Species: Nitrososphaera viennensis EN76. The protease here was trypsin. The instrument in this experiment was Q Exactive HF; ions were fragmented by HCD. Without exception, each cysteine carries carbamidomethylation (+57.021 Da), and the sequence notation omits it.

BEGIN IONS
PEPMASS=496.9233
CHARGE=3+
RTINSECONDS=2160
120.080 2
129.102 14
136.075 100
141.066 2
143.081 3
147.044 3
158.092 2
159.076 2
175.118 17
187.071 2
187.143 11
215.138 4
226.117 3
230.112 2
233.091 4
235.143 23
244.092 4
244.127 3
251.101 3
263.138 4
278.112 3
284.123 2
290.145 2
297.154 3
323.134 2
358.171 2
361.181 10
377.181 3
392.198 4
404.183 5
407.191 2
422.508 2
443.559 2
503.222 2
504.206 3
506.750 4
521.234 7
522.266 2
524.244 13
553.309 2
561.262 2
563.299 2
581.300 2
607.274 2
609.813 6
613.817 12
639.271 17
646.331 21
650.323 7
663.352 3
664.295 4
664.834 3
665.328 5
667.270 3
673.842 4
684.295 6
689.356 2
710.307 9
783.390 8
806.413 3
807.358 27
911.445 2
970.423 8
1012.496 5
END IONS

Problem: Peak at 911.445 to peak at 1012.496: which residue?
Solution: Delta = 101.051; match: threonine (T) (residue mass 101.048).

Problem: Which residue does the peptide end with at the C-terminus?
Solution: Arginine, written R.

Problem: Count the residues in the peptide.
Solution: Number of residues: 12.

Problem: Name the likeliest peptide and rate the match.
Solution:
1. YVTITQHPTCIR (99%)

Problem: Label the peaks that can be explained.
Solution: 136.075 (immonium Y) | 158.092 (y1-NH3) | 175.118 (y1) | 187.143 (internal TI-CO) | 215.138 (internal TI) | 230.112 (internal TQ) | 235.143 (a2) | 263.138 (b2) | 392.198 (y6++) | 506.750 (y8++) | 613.817 (y10++) | 646.331 (y5) | 663.352 (y11++) | 783.390 (y6) | 911.445 (y7) | 1012.496 (y8)
Probably mixed in: YNDKYPADYADR, 3+, precursor 497.55. Ions: 278.112 (b2) | 290.145 (y2) | 361.181 (y3) | 521.234 (b4) | 524.244 (y4) | 639.271 (y5) | 684.295 (b5) | 710.307 (y6) | 807.358 (y7) | 970.423 (y8)